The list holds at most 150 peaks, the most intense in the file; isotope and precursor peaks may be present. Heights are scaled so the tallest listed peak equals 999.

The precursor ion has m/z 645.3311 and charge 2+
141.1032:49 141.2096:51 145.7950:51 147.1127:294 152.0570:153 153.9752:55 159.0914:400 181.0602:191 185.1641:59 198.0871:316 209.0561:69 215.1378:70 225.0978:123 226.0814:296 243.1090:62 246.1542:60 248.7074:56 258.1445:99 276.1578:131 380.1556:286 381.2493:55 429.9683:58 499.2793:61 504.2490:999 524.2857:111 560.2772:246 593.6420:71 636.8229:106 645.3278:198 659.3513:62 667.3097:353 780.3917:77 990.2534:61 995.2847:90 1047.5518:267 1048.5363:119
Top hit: QNPGLLYPMEK [99%]
Modified residues: none
Chemical formula: C58H92N14O17S
Monoisotopic mass: 1288.6486 Da
Mass error: -0.7 ppm
Bonds covered: 6 of 10
Species: Caenorhabditis elegans
Fragment annotation:
- y1, 147.1127
- b2-H2O, 225.0978
- b2-NH3, 226.0814
- b2, 243.1090
- y2-H2O, 258.1445
- y2, 276.1578
- b4-NH3, 380.1556
- internal PGLL, 381.2493
- y4, 504.2490
- y9²⁺, 524.2857
- prec-NH3²⁺, 636.8229
- prec²⁺, 645.3278
- y5, 667.3097
- y6, 780.3917
- y9, 1047.5518

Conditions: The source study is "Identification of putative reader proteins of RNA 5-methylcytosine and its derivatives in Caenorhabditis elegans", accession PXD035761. Sample source (organism): Caenorhabditis elegans. The sample: material: whole worm lysate, RNA bait pulldown; time: gravid adult; medium: NGM plates with E. coli HB101. The enzyme used for digestion was trypsin. Spectra were acquired on Q Exactive. The software merged each recognised isotope cluster into one peak at charge 1.